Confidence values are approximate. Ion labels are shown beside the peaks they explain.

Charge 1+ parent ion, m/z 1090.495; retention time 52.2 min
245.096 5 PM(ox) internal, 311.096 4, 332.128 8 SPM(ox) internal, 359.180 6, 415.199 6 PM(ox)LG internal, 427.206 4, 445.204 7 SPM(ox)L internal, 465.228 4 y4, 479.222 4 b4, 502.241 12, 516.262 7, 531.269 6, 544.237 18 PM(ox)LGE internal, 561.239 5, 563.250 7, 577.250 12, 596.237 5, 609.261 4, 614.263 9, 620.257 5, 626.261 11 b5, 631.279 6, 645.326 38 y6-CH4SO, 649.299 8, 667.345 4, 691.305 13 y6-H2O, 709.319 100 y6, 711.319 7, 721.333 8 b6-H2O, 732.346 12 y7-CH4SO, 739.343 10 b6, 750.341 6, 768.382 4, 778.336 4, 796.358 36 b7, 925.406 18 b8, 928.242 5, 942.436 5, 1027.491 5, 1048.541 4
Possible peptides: {"FFSPM(ox)LGEF": 0.90}
PTMs: oxidation on M5
Share of listed intensity explained: 67%
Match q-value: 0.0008
Measured neutral mass: 1089.488 Da
Order not shown by the fragments: F1-S3

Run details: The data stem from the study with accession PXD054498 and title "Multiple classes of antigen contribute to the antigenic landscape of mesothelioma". The sample is from Homo sapiens. Recorded for this sample: material: pleural effusion cells; clinical group: epithelioid malignant pleural mesothelioma; extract: HLA class I peptides (W6/32 immunoprecipitation). The samples were not digested with a protease. Mass spectrometer used: Bruker Daltonics timsTOF series.